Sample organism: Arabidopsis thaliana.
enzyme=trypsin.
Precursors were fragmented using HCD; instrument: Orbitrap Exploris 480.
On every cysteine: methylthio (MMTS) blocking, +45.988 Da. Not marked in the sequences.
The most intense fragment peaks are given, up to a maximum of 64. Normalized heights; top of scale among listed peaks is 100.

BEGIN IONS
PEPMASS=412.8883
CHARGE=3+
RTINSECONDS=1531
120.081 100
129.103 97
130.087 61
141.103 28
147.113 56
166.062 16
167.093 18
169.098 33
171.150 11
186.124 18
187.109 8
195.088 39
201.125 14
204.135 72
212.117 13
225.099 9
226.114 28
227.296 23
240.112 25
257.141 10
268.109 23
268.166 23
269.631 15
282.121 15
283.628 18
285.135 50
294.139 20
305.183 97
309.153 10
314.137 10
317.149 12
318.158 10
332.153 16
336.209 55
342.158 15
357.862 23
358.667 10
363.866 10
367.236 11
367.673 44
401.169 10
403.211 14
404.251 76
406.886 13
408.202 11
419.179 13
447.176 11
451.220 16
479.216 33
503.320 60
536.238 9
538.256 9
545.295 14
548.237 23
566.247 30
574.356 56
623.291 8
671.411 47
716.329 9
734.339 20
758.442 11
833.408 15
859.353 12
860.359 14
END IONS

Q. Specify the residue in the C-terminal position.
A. Lysine (K)

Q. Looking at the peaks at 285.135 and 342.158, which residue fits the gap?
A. Here the gap is 57.023, a match for glycine (G) with its residue mass of 57.021.

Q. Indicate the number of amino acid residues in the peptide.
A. 12 residues in total.

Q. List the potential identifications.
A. FHGHSPAVVTGK
Confidence: almost certain, 99%
Next best: none close

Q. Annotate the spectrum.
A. 147.113 y1+; 204.135 y2+; 305.183 y3+; 404.251 y4+; 503.320 y5+; 574.356 y6+; 671.411 y7+; 336.209 y7++; 758.442 y8+; 545.295 y11++; 363.866 y11+++; 285.135 b2+; 342.158 b3+; 479.216 b4+; 240.112 b4++; 566.247 b5+; 283.628 b5++; 332.153 b6++; 734.339 b7+; 367.673 b7++; 833.408 b8+; 129.103 y1-H2O+; 130.087 y1-NH3+; 186.124 y2-H2O+; 187.109 y2-NH3+; 548.237 b5-H2O+; 716.329 b7-H2O+; 358.667 b7-H2O++; 408.202 b8-H2O++; 257.141 a2+; 451.220 a4+; 538.256 a5+; 406.886 parent-H2O+++; 141.103 int(PA-CO); 167.093 int(HG-CO); 169.098 int(PA); 195.088 int(HG); 201.125 int(VT); 225.099 int(HS); 268.166 int(PAV); 282.121 int(GHS); 367.236 int(PAVV); 419.179 int(HGHS); 120.081 immonium F